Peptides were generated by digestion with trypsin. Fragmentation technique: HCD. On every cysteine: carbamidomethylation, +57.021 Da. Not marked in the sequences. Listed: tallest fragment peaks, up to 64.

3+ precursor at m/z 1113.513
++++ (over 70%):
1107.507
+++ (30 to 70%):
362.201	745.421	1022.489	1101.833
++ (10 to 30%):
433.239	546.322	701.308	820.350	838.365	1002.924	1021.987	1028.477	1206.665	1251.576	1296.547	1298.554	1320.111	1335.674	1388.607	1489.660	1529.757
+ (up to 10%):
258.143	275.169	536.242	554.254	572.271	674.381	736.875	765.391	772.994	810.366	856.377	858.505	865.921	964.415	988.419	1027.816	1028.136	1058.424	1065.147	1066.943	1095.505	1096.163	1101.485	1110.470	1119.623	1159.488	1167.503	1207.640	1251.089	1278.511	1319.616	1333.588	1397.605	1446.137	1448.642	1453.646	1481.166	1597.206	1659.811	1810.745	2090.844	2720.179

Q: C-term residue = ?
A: Lysine, written K.

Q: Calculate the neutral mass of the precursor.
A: 3337.517 Da; that is (m/z − 1.00728) times 3.

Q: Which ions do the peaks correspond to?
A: 275.169 (y2); 362.201 (y3); 433.239 (y4); 546.322 (y5); 674.381 (y6); 745.421 (y7); 858.505 (y8); 1119.623 (y10); 1206.665 (y11); 1335.674 (y12); 736.875 (y13(2+)); 1529.757 (y14); 765.391 (y14(2+)); 1021.987 (y19(2+)); 1251.089 (y25(2+)); 1319.616 (y26(2+)); 1448.642 (y28(2+)); 1027.816 (y30(3+)); 572.271 (b5); 701.308 (b6); 838.365 (b7); 1110.470 (b11); 1296.547 (b13); 1066.943 (b21(2+)); 1167.503 (b23(2+)); 1453.646 (b28(2+)); 258.143 (y2-17); 554.254 (b5-18); 820.350 (b7-18); 964.415 (b9-18); 1278.511 (b13-18); 1058.424 (b21-17(2+)); 1388.607 (b27-17(2+)); 810.366 (a7); 1107.507 (precursor-18(3+)); 1022.489 (y19(2+)+i); 1320.111 (y26(2+)+i)

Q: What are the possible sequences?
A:
* EQGKEEHGSGAADANQAEGHESNFIAQLASQK (near certain)